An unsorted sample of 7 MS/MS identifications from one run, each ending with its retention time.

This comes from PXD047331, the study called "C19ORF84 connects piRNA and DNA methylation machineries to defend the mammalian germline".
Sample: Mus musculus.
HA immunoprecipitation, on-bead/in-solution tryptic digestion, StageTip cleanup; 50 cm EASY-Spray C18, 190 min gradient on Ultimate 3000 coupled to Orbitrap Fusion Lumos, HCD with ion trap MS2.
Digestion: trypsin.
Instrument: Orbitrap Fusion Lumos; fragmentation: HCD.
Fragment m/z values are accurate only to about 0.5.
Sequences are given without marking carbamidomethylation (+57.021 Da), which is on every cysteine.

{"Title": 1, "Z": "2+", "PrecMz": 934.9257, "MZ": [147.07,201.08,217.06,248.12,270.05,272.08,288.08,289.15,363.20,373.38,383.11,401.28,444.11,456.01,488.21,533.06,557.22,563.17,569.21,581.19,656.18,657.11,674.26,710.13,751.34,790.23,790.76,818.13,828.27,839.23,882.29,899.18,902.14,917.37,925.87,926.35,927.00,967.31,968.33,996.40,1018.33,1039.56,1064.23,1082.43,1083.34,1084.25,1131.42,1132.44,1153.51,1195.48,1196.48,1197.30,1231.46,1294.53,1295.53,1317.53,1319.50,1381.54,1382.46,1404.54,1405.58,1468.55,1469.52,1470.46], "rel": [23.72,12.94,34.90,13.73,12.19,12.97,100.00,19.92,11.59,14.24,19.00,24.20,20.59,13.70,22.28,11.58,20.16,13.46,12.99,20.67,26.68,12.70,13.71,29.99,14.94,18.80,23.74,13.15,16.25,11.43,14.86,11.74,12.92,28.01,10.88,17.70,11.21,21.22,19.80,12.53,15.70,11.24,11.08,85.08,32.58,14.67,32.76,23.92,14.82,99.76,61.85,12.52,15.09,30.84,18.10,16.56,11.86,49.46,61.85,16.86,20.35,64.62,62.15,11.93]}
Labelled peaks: 147.07 = y1, 248.12 = y2, 363.20 = y3, 581.19 = y5, 710.13 = y6, 839.23 = y7, 967.31 = y8, 1082.43 = y9, 1195.48 = y10, 1294.53 = y11, 1381.54 = y12, 1468.55 = y13, 217.06 = b2, 288.08 = b3, 401.28 = b4, 488.21 = b5, 674.26 = b7, 563.17 = y5-H2O, 270.05 = b3-H2O, 383.11 = b4-H2O, 557.22 = b6-H2O, 656.18 = b7-H2O, 925.87 = p-H2O^2+, 657.11 = b7-H2O isotope, 1083.34 = y9 isotope, 1196.48 = y10 isotope, 1295.53 = y11 isotope, 1469.52 = y13 isotope
Interpretation: SEALSSVLDQEEAM[+15.9949]DTK (prob. 99%)
Eluted at 100.1 min

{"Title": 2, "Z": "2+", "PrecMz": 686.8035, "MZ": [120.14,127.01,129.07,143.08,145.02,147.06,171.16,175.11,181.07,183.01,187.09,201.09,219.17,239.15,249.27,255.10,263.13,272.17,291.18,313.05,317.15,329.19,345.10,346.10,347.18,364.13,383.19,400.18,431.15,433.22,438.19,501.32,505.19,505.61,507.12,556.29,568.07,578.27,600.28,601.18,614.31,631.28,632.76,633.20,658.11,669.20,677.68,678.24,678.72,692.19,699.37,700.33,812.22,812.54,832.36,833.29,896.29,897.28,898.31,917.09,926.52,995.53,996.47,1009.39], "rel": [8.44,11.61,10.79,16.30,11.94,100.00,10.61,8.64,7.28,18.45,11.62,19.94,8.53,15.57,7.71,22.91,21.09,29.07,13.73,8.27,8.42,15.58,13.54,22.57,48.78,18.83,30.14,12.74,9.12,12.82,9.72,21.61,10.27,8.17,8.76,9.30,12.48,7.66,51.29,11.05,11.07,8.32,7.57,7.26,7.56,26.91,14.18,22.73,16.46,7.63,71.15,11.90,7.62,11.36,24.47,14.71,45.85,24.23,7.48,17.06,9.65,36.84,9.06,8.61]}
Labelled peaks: 175.11 = y1, 507.12 = y4, 578.27 = y5, 692.19 = y6, 896.29 = y8, 1009.39 = y9, 505.19 = y9^2+, 263.13 = b2, 364.13 = b3, 272.17 = y2-NH3, 346.10 = b3-H2O, 995.53 = b9-H2O, 677.68 = p-H2O^2+, 897.28 = y8 isotope, 996.47 = b9-H2O isotope
Interpretation: FDTIGM[+15.9949]NAM[+15.9949]ANR (prob. 99%)
Eluted at 67.6 min

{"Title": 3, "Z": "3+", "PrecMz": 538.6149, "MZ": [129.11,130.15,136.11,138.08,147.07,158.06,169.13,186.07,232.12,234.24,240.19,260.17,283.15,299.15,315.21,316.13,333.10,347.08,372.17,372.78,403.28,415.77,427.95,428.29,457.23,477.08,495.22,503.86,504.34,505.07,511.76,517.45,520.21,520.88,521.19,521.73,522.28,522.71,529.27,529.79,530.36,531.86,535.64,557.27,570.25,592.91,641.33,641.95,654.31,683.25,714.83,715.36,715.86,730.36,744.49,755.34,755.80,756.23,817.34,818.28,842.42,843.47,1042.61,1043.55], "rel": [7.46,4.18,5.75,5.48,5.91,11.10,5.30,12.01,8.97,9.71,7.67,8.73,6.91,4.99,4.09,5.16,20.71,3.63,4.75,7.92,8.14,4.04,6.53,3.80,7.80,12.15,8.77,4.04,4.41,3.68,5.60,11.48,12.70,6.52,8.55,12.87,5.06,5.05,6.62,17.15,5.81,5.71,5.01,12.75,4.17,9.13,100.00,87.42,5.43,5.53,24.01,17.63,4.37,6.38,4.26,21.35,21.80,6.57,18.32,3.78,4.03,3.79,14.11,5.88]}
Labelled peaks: 147.07 = y1, 260.17 = y2, 730.36 = y6, 1042.61 = y9, 521.73 = y9^2+, 557.27 = y10^2+, 592.91 = y11^2+, 641.33 = y12^2+, 714.83 = y13^2+, 477.08 = y13^3+, 186.07 = b2, 333.10 = b3, 129.11 = y1-H2O, 169.13 = b2-NH3, 158.06 = a2, 1043.55 = y9 isotope
Interpretation: NAM[+15.9949]PAAPSKDQVQLK (prob. 99%)
Eluted at 59.4 min

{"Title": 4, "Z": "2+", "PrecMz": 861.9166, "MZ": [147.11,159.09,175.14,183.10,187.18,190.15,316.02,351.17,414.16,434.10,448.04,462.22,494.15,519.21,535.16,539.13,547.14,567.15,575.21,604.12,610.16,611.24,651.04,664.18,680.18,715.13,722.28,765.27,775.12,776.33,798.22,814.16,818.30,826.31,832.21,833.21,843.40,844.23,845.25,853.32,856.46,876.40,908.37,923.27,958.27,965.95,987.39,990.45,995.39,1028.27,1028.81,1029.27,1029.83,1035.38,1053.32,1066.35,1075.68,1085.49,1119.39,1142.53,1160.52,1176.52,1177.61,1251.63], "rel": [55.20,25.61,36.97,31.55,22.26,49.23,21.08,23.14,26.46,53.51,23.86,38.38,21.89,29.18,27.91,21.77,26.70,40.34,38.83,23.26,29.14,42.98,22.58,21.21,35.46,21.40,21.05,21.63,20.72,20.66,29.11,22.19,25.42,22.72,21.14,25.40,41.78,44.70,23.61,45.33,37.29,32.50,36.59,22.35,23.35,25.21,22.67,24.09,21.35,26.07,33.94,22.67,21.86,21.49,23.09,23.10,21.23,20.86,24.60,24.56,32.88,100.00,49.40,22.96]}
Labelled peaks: 175.14 = y1, 462.22 = y4, 575.21 = y5, 876.40 = y8, 990.45 = y9, 1119.39 = y10, 1176.52 = y11, 190.15 = b1, 434.10 = b3, 547.14 = b4, 604.12 = b5, 715.13 = b6-H2O, 519.21 = a4, 1177.61 = y11 isotope
Interpretation: [+42.0106]-M[+15.9949]EDLGENTTVLSSLR (prob. 99%)
Eluted at 131.4 min

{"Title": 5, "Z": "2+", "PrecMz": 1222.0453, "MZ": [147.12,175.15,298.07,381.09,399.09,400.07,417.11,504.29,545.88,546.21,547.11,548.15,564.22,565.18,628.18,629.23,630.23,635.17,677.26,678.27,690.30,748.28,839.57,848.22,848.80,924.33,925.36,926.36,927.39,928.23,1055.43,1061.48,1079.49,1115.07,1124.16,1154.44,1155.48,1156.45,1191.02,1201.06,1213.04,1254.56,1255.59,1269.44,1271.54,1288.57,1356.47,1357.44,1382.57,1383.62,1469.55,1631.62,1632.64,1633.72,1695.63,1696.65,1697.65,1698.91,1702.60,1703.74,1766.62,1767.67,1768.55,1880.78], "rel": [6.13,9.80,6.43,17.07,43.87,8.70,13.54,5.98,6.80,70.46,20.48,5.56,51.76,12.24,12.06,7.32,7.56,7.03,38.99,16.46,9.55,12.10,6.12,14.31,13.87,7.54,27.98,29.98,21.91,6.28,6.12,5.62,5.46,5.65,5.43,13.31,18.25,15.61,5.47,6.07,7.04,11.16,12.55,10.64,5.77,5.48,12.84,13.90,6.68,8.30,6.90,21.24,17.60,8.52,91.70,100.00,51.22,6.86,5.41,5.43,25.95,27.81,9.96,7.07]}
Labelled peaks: 175.15 = y1, 504.29 = y4, 690.30 = y6, 924.33 = y8, 1154.44 = y10, 1269.44 = y11, 635.17 = y11^2+, 1356.47 = y12, 1469.55 = y13, 1695.63 = y15, 848.22 = y15^2+, 1766.62 = y16, 417.11 = b4, 564.22 = b5, 677.26 = b6, 748.28 = b7, 1055.43 = y19-H2O^2+, 298.07 = b3-H2O, 399.09 = b4-H2O, 546.21 = b5-H2O, 1271.54 = b12-H2O, 1213.04 = p-H2O^2+, 400.07 = b4-H2O isotope, 547.11 = b5-H2O isotope, 565.18 = b5 isotope, 678.27 = b6 isotope, 1696.65 = y15 isotope, 1767.67 = y16 isotope
Interpretation: [+42.0106]-ADSTFLAPELSDTESM[+15.9949]GEETVR (prob. 99%)
Eluted at 144.9 min

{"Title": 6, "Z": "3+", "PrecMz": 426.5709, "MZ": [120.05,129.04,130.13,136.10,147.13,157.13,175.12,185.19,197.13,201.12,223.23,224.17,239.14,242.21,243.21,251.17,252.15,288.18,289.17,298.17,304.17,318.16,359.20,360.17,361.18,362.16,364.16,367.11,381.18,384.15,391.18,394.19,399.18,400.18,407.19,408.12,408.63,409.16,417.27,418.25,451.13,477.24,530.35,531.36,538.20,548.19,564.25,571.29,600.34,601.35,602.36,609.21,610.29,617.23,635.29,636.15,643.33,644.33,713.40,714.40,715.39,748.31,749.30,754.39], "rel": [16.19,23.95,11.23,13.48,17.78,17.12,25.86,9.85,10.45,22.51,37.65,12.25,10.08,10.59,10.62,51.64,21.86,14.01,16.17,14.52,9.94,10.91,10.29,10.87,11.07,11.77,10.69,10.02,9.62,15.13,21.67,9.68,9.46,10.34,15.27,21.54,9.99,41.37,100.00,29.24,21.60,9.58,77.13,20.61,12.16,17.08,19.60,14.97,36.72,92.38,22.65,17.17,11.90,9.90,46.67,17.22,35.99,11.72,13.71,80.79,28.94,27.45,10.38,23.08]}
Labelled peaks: 175.12 = y1, 289.17 = y2, 417.27 = y3, 530.35 = y4, 643.33 = y5, 714.40 = y6, 451.13 = b4, 564.25 = b5, 635.29 = b6, 318.16 = b6^2+, 748.31 = b7, 399.18 = y3-H2O, 400.18 = y3-NH3, 617.23 = b6-H2O, 157.13 = y1-H2O or a2, 418.25 = y3 isotope, 531.36 = y4 isotope, 636.15 = b6 isotope, 644.33 = y5 isotope, 715.39 = y6 isotope, 749.30 = b7 isotope
Interpretation: SPEHIAILQNR (prob. 99%)
Eluted at 68.1 min

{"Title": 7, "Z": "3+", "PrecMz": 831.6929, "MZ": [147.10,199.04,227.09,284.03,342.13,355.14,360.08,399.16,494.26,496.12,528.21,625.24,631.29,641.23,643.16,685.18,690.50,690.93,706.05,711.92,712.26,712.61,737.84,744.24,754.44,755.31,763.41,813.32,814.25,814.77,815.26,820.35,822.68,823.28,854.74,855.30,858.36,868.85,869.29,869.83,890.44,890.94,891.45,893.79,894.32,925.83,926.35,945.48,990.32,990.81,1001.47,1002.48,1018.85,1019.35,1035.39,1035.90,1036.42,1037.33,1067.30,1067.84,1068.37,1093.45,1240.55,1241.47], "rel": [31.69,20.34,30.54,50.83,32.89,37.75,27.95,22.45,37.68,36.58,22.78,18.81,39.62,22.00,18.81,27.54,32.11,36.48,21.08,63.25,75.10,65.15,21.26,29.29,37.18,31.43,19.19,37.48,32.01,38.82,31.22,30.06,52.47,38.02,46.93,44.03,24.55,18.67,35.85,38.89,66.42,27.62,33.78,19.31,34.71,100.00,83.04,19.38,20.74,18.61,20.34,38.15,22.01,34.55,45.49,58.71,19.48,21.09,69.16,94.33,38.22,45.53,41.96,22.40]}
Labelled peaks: 147.10 = y1, 494.26 = y4, 631.29 = y5, 1093.45 = y9, 1240.55 = y10, 737.84 = y12^2+, 854.74 = y14^2+, 890.44 = y15^2+, 925.83 = y16^2+, 990.32 = y17^2+, 1018.85 = y18^2+, 1067.84 = y19^2+, 712.26 = y19^3+, 360.08 = b3, 643.16 = b6, 1019.35 = b10, 685.18 = y11-H2O^2+, 625.24 = b6-H2O, 744.24 = y6 or b14^2+, 1241.47 = y10 isotope
Interpretation: EDDPGEAASM[+15.9949]SM[+15.9949]FSDFLHSFLK (prob. 99%)
Eluted at 148.6 min